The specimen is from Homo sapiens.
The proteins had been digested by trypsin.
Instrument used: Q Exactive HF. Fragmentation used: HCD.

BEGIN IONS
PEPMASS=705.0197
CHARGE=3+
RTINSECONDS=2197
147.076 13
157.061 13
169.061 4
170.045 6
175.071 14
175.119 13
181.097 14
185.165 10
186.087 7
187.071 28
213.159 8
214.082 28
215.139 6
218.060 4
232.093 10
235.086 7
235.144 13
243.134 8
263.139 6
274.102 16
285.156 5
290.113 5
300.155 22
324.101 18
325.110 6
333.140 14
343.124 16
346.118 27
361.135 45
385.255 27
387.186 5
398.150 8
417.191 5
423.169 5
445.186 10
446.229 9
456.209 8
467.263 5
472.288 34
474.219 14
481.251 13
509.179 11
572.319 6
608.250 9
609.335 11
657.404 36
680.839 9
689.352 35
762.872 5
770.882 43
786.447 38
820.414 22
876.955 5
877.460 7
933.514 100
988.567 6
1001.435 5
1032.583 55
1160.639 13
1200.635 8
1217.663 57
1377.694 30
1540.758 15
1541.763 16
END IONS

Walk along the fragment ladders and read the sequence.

Precursor m/z 705.0197 at 3+ works out to 2112.037 Da neutral mass.

The y ions, taken from the C-terminus, build up from water plus a proton (19.018):
y1 175.119: +156.101 = R
y3 385.255: +210.136 = a gap consistent with L/I + P
y4 472.288: +87.033 = S
y5 657.404: +185.116 = K(+57.02)
y6 786.447: +129.043 = E
y7 933.514: +147.067 = F
y8 1032.583: +99.069 = V
y9 1160.639: +128.056 = Q
y10 1217.663: +57.024 = G
y11 1377.694: +160.031 = C(+57.02)
y12 1540.758: +163.064 = Y
MH+ minus the last y ion: 572.29 = a stretch that the mass alone does not identify

b series, N-terminal end first, starting from the mass of a proton (1.007):
b2 175.071: +174.064 = a gap consistent with S + S
b3 232.093: +57.022 = G
b4 361.135: +129.042 = E
b5 474.219: +113.084 = L/I

Given the precursor mass, the b ion at 474.219 and the y ion at 1540.758 break bonds that are 99.07 apart: V

That gives [174.064]GELVYC[Carbamidomethyl]GQVFEK[Carbamidomethyl]S[210.136]R; these steps do not settle the rest. Read L as L or I.

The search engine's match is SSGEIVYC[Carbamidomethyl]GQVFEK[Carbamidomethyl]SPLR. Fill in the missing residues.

Gap 174.064 -> SS (174.064)
Gap 210.136 -> PL (210.137)
Calculated mass 2112.031 Da; observed 2112.037 Da.

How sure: strong
Annotation: 175.119 -> y1 | 385.255 -> y3 | 472.288 -> y4 | 657.404 -> y5 | 786.447 -> y6 | 933.514 -> y7 | 467.263 -> y7 2+ | 1032.583 -> y8 | 1160.639 -> y9 | 1217.663 -> y10 | 609.335 -> y10 2+ | 1377.694 -> y11 | 689.352 -> y11 2+ | 1540.758 -> y12 | 770.882 -> y12 2+ | 820.414 -> y13 2+ | 876.955 -> y14 2+ | 175.071 -> b2 | 232.093 -> b3 | 361.135 -> b4 | 474.219 -> b5 | 1200.635 -> y10-NH3 | 680.839 -> y11-NH3 2+ | 157.061 -> b2-H2O | 214.082 -> b3-H2O | 343.124 -> b4-H2O | 456.209 -> b5-H2O | 147.076 -> a2 | 333.140 -> a4 | 169.061 -> int(GE-H2O) | 185.165 -> int(IV-CO) | 186.087 -> int(GQ) | 187.071 -> int(GE) | 213.159 -> int(IV) | 215.139 -> int(EI-CO) | 218.060 -> int(C[Carbamidomethyl]G) | 235.144 -> int(VY-CO) | 243.134 -> int(EI) | 263.139 -> int(VY) | 274.102 -> int(SGE) | 285.156 -> int(GQV) | 300.155 -> int(GEI) | 324.101 -> int(YC[Carbamidomethyl]) | 346.118 -> int(C[Carbamidomethyl]GQ) | 387.186 -> int(SGEI) | 423.169 -> int(VYC[Carbamidomethyl]) | 445.186 -> int(C[Carbamidomethyl]GQV) | 509.179 -> int(YC[Carbamidomethyl]GQ) | 877.460 -> y14 2+ M+1 | 1541.763 -> y12 M+1